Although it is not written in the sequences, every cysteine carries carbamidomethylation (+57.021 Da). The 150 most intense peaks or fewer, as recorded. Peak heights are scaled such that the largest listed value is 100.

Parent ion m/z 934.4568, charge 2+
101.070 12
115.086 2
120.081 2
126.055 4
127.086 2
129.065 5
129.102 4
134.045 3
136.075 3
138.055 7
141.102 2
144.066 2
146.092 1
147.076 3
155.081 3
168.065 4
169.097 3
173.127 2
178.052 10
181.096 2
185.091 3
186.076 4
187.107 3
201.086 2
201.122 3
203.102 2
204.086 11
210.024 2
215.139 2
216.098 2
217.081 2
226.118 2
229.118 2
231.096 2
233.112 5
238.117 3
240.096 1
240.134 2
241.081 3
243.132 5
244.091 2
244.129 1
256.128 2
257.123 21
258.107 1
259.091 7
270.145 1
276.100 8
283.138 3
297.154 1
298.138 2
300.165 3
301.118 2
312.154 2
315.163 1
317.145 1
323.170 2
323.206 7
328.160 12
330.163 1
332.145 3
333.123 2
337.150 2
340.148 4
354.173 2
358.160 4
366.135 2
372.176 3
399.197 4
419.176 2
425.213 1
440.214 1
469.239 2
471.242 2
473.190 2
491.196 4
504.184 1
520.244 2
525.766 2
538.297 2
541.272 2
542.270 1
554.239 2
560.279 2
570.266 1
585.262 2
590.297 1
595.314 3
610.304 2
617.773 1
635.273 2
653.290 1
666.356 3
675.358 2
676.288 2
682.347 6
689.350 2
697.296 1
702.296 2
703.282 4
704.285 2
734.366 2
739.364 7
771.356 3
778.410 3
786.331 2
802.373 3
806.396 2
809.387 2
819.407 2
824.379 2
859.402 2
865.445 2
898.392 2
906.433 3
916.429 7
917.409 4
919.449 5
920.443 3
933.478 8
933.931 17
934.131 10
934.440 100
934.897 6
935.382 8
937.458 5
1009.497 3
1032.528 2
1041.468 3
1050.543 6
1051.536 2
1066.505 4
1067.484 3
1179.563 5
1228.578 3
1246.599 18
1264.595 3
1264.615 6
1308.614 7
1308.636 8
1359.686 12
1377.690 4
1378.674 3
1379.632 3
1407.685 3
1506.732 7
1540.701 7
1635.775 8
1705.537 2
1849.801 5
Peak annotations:
134.045	y1 +D
233.112	y2 +V
491.196	y4 +EE
802.373	y7 +PTI
859.402	y8 +G
806.396	y17 2+
129.065	b2 +GA
257.123	b3 +Q
328.160	b4 +A
425.213	b5 +P
778.410	b9
865.445	b10 +S
1009.497	b12 +GS
1066.505	b13 +G
1264.615	b15 +PT
1377.690	b16 +I
689.350	b16 2+
1506.732	b17 +E
1635.775	b18 +E
473.190	y4-H2O
240.096	b3-NH3
1246.599	b15-H2O
1359.686	b16-H2O
809.387	b18-H2O 2+
101.070	a2
300.165	a4
216.098	GAS internal
238.117	GPT-H2O internal
256.128	GPT internal
297.154	QAP internal
323.206	PPK internal
340.148	EEV-H2O internal
358.160	EEV internal
372.176	IEE internal
471.242	IEEV internal
538.297	PPKGAS internal
First choice: GAQAPPKGASGSGPTIEEVD (confident)
Modified residues: none | Theoretical neutral mass: 1866.8959 Da | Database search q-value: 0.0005 | Observed mass: 1866.899 Da | Order taken from the database: G1-A2, P6-A9, G11-S12, P14-T15

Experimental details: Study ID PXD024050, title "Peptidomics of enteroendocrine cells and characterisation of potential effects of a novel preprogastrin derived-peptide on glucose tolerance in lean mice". The sample comes from Mus musculus. Proteolytic digestion was not part of the sample preparation. Run on Q Exactive.